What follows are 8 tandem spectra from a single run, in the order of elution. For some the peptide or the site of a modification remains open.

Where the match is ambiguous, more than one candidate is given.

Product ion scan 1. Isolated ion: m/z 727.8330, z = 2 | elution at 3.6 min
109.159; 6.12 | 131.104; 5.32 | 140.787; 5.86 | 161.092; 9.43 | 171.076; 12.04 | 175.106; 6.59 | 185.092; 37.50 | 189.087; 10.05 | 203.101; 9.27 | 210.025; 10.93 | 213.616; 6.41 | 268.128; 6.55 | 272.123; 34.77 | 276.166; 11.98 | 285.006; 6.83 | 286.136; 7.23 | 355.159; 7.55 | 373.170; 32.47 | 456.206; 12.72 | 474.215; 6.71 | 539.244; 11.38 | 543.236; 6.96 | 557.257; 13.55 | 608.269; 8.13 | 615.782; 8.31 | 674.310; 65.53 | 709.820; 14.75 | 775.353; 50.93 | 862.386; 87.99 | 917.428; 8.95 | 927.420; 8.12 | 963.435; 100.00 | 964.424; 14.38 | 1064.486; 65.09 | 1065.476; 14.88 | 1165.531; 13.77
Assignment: STTTTTSTGPS(fo)ETR (prob. 0.85); or another sequence or form (prob. 0.15)
Mods: formylation on S11
Explained intensity: 75%
Residues whose order the peaks leave open: S1-T2, G9-E12, T13-R14
Peak labels: 161.092 [a2], 171.076 [b2-H2O], 175.106 [int(TT-CO)], 185.092 [int(TT-H2O)], 189.087 [b2], 203.101 [int(TT)], 272.123 [b3-H2O], 276.166 [y2], 373.170 [b4-H2O], 474.215 [b5-H2O], 674.310 [y6], 775.353 [y7], 862.386 [y8], 963.435 [y9], 1064.486 [y10], 1165.531 [y11]

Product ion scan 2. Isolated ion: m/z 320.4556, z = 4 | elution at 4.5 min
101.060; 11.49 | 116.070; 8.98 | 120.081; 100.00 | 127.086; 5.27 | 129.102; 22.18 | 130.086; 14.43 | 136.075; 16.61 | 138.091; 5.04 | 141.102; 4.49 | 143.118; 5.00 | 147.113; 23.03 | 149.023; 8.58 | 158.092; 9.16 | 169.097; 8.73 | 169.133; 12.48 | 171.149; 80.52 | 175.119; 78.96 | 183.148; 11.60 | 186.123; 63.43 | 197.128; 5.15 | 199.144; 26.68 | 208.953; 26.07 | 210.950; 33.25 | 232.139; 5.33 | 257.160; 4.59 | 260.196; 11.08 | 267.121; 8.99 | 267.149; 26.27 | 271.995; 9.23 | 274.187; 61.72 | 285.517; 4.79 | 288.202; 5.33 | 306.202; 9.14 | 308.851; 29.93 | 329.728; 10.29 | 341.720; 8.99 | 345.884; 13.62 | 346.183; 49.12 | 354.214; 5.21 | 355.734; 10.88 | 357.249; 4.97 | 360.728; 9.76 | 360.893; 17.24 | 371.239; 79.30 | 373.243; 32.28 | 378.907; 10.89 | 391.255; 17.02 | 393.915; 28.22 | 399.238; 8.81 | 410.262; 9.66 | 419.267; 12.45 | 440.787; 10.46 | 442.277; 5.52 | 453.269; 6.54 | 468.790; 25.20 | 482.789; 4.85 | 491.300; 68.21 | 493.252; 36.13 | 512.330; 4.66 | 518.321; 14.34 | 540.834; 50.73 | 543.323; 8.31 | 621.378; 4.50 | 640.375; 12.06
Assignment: VVVK(cam)RPTAPVR (prob. 0.70); or another sequence or form (prob. 0.30)
Peak labels: 141.102 [int(AP-CO)], 158.092 [y1-NH3], 169.097 [int(AP)], 169.133 [int(PV-CO)], 171.149 [a2], 175.119 [y1], 186.123 [y3^2], 197.128 [int(PV)], 199.144 [b2], 257.160 [y2-NH3], 274.187 [y2], 354.214 [y3-NH3], 360.893 [y9^3], 371.239 [y3], 393.915 [y10^3], 410.262 [b7-H2O^2], 419.267 [b7^2], 442.277 [y4], 482.789 [y8-NH3^2], 491.300 [y8^2], 540.834 [y9^2], 543.323 [y5], 640.375 [y6]

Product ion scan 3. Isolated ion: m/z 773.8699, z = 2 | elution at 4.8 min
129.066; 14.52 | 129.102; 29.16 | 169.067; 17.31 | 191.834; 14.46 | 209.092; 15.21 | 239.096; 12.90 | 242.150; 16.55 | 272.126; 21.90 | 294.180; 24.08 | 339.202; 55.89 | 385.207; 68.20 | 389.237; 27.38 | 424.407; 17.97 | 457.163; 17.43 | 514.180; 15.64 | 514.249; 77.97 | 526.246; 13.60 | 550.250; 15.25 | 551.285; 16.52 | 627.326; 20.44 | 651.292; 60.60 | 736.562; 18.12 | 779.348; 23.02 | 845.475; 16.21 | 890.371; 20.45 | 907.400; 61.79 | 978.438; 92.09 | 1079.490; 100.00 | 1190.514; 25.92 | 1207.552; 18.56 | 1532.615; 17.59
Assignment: EPIQTAQQTGSSGS(fo)K (prob. 0.30); or EPIQTAQQTGS(fo)SGSK (prob. 0.30); or EPIQTAQQTGSS(fo)GSK (prob. 0.30); or another sequence or form (prob. 0.10)
The fragments leave the site open.
Peak labels (top candidate): 129.102 [y1-H2O], 209.092 [b2-H2O], 242.150 [int(IQ)], 339.202 [int(PIQ)], 550.250 [y6], 551.285 [b5-H2O], 651.292 [y7], 779.348 [y8], 890.371 [y9-NH3], 907.400 [y9], 978.438 [y10], 1079.490 [y11], 1190.514 [y12-NH3], 1207.552 [y12]

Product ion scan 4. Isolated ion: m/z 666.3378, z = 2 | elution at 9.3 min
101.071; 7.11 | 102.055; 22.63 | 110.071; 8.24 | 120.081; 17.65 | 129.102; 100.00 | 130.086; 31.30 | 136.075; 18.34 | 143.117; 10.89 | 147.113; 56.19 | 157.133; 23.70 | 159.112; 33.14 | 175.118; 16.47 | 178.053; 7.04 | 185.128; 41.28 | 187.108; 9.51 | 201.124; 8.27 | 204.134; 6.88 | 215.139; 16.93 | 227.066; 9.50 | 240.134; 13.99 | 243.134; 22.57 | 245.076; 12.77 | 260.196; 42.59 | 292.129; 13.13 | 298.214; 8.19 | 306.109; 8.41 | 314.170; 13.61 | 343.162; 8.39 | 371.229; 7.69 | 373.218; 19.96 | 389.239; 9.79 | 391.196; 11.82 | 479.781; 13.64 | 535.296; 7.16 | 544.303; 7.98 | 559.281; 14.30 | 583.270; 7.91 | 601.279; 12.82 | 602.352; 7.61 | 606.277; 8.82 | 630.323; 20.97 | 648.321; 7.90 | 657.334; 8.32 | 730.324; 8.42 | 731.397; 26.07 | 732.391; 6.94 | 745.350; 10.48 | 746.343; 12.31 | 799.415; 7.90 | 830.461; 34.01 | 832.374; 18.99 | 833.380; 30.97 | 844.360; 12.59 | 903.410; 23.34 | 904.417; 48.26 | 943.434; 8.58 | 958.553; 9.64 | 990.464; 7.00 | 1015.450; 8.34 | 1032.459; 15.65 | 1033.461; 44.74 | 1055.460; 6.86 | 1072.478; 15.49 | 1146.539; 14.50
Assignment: (fo)-SEEKVENVEIK (prob. 0.70); or S(fo)EEKVENVEIK (prob. 0.15)
The fragments leave the site open.
Peak labels (top candidate): 102.055 [imm E], 129.102 [y1-H2O], 130.086 [y1-NH3], 147.113 [y1], 227.066 [b2-H2O], 245.076 [b2], 260.196 [y2], 343.162 [int(VEN)], 371.229 [y3-H2O], 389.239 [y3], 479.781 [y8^2], 535.296 [y9-H2O^2], 544.303 [y9^2], 583.270 [b5-H2O], 601.279 [b5], 602.352 [y5], 657.334 [parent-H2O^2], 730.324 [b6], 731.397 [y6], 830.461 [y7], 844.360 [b7], 943.434 [b8], 958.553 [y8], 1055.460 [b9-NH3], 1072.478 [b9]

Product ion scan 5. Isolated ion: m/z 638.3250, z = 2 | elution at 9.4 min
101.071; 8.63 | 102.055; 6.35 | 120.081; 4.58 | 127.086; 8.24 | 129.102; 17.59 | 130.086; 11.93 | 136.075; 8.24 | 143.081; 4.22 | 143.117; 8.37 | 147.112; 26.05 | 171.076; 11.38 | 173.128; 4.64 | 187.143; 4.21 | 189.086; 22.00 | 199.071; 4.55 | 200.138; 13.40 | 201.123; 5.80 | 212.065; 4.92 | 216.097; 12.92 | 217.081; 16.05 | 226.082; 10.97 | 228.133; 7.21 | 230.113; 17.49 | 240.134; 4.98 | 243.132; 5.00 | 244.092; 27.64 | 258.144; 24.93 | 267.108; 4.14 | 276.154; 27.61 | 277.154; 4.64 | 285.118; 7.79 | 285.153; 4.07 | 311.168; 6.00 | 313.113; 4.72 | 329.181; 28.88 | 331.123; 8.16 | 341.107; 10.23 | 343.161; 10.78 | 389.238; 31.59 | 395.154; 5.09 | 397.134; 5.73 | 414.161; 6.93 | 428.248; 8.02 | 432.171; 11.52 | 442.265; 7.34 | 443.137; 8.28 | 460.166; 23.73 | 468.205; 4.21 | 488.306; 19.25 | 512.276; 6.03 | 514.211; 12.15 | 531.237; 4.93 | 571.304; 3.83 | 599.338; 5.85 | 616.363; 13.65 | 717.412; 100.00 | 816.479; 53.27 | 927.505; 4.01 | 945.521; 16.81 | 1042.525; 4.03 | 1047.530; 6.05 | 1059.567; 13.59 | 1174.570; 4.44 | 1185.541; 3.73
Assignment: TS(fo)NEVTQVIEK (prob. 0.40); or (fo)-TSNEVTQVIEK (prob. 0.40); or T(fo)SNEVTQVIEK (prob. 0.10)
The fragments leave the site open.
Peak labels (top candidate): 101.071 [imm Q], 102.055 [imm E], 129.102 [y1-H2O], 130.086 [y1-NH3], 147.112 [y1], 173.128 [int(VT-CO)], 189.086 [a2], 199.071 [b2-H2O], 200.138 [int(QV-CO)], 201.123 [int(VT)], 216.097 [int(NE-CO)], 217.081 [b2], 226.082 [int(NE-H2O)], 228.133 [int(QV)], 230.113 [int(TQ)], 243.132 [int(IE)], 244.092 [int(NE)], 258.144 [y2-H2O], 276.154 [y2], 311.168 [int(VTQ-H2O)], 313.113 [b3-H2O], 329.181 [int(VTQ)], 331.123 [b3], 343.161 [int(NEV)], 389.238 [y3], 428.248 [int(VTQV)], 432.171 [a4], 442.265 [int(TQVI)], 443.137 [b4-NH3], 460.166 [b4], 488.306 [y4], 599.338 [y5-NH3], 616.363 [y5], 717.412 [y6], 816.479 [y7], 927.505 [y8-H2O], 945.521 [y8], 1059.567 [y9]

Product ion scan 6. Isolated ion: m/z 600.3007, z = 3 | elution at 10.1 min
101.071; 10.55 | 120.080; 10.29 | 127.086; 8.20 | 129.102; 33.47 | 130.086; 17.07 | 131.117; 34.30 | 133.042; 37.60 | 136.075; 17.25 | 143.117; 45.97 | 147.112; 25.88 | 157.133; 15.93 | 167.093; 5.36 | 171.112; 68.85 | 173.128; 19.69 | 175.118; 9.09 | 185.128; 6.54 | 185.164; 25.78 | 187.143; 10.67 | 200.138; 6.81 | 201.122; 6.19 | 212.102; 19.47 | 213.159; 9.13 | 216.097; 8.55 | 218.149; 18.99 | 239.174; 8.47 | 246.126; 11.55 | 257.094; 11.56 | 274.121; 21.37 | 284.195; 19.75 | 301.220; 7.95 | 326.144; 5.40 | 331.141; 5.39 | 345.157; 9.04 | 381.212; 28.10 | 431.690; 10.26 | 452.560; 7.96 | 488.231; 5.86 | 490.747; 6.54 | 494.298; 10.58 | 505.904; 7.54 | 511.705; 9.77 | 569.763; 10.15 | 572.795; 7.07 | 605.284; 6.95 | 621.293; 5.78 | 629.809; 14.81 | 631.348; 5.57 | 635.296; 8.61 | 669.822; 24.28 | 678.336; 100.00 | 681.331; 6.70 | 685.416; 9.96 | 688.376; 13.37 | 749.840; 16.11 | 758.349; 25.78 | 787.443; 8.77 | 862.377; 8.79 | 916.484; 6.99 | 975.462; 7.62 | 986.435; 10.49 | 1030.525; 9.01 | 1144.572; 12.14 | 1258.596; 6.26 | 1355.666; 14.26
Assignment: VALC(cam)PNNNEVH(cam)IYAK (prob. 0.75); or another sequence or form (prob. 0.25)
Peak labels: 129.102 [y1-H2O], 130.086 [y1-NH3], 133.042 [imm C(cam)], 136.075 [imm Y], 143.117 [a2], 147.112 [y1], 157.133 [int(AL-CO)], 171.112 [b2], 185.128 [int(AL)], 200.138 [y2-H2O], 201.122 [y2-NH3], 212.102 [int(PN)], 218.149 [y2], 246.126 [int(LC(cam)-CO)], 274.121 [int(LC(cam))], 284.195 [b3], 326.144 [int(PNN)], 345.157 [int(ALC(cam))], 381.212 [y3], 494.298 [y4], 505.904 [y12^3], 572.795 [y9^2], 621.293 [y10-NH3^2], 629.809 [y10^2], 669.822 [y11-NH3^2], 678.336 [y11^2], 688.376 [y5], 749.840 [y12-NH3^2], 758.349 [y12^2], 787.443 [y6], 916.484 [y7], 1030.525 [y8], 1144.572 [y9], 1355.666 [y11]

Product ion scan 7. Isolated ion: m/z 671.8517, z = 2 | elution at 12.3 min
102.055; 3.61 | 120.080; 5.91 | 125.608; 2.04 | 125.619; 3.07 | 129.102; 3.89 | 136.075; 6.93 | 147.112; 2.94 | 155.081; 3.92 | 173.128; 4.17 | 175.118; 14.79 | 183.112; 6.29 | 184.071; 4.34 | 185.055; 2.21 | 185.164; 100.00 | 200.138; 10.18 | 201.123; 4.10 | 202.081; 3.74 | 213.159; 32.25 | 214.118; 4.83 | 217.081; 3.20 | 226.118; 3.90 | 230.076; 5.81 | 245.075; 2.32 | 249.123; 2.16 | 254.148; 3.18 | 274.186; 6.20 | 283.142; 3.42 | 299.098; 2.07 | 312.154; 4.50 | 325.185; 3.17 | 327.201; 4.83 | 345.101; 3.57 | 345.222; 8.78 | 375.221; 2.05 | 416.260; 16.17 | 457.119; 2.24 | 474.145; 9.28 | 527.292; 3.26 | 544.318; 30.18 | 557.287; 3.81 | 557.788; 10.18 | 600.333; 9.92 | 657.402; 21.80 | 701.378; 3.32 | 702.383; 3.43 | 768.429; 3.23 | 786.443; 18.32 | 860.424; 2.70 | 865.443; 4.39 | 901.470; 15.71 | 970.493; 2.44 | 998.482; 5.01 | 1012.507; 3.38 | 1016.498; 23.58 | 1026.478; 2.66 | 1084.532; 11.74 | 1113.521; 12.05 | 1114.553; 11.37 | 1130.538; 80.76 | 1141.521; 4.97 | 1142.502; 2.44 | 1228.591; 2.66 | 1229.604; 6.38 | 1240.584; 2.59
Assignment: LVNS(fo)DEIQAAVR (prob. 0.90)
Mods: formylation on S4
Explained intensity: 72%
Residues whose order the peaks leave open: none
Peak labels: 102.055 [imm E], 175.118 [y1], 185.164 [a2], 202.081 [int(NS(fo)-CO)], 213.159 [b2], 214.118 [int(VN)], 217.081 [int(DE-CO)], 230.076 [int(NS(fo))], 245.075 [int(DE)], 274.186 [y2], 327.201 [b3], 345.101 [int(NS(fo)D)], 345.222 [y3], 416.260 [y4], 474.145 [int(NS(fo)DE)], 527.292 [y5-NH3], 544.318 [y5], 657.402 [y6], 768.429 [y7-H2O], 786.443 [y7], 901.470 [y8], 998.482 [b9], 1016.498 [y9], 1113.521 [y10-NH3], 1130.538 [y10], 1229.604 [y11]

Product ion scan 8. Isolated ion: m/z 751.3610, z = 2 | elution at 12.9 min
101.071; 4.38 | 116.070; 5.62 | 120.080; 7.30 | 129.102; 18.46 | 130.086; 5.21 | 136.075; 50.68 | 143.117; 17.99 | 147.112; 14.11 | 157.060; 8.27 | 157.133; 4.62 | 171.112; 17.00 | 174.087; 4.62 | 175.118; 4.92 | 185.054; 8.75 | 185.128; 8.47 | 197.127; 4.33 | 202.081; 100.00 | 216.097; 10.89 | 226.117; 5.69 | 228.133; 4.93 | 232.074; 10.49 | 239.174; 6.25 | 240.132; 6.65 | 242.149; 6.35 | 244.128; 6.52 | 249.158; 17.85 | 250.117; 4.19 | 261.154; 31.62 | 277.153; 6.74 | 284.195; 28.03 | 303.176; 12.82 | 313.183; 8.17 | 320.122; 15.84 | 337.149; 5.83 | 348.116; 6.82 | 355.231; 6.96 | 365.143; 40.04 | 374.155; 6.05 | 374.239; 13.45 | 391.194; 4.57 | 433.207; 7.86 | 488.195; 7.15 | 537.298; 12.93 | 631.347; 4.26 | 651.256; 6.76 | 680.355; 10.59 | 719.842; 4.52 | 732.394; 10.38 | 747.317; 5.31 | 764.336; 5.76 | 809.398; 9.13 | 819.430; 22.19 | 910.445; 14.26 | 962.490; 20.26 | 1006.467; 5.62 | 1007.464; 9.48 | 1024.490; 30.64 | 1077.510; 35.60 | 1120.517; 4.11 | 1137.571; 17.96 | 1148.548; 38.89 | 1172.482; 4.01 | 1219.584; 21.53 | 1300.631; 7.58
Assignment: SNYLNTEE(me)YINK (prob. 0.85); or SNYLNTE(me)EYINK (prob. 0.05)
The fragments leave the site open.
Mods: methylation on E8
Explained intensity: 55%
Residues whose order the peaks leave open: S1-N2
Peak labels (top candidate): 129.102 [y1-H2O], 130.086 [y1-NH3], 136.075 [imm Y], 147.112 [y1], 174.087 [a2], 185.054 [b2-NH3], 202.081 [b2], 216.097 [int(NT)], 228.133 [int(LN)], 244.128 [y2-NH3], 249.158 [int(YL-CO)], 261.154 [y2], 277.153 [int(YL)], 337.149 [a3], 348.116 [b3-NH3], 365.143 [b3], 374.155 [int(TEE(me))], 374.239 [y3], 391.194 [int(NYL)], 488.195 [int(NTEE(me))], 537.298 [y4], 680.355 [y5], 809.398 [y6], 910.445 [y7], 1007.464 [y8-NH3], 1024.490 [y8], 1137.571 [y9], 1300.631 [y10]

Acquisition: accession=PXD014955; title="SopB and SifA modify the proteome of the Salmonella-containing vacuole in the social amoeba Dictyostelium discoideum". The study covers Dictyostelium discoideum and Salmonella enterica subsp. enterica serovar Typhimurium str. 14028S. The study asks how the Salmonella Typhimurium effectors SopB and SifA remodel the Salmonella-containing vacuole in the amoeba Dictyostelium discoideum. Fractions enriched in the vacuoles were isolated from amoebae infected with wild-type, sopB or sifA bacteria and analysed by gel-fractionated shotgun proteomics. Conditions of this sample: fraction: gel slice 6. The peptides come from proteins digested with trypsin. Precursors were fragmented using HCD; instrument: Q Exactive.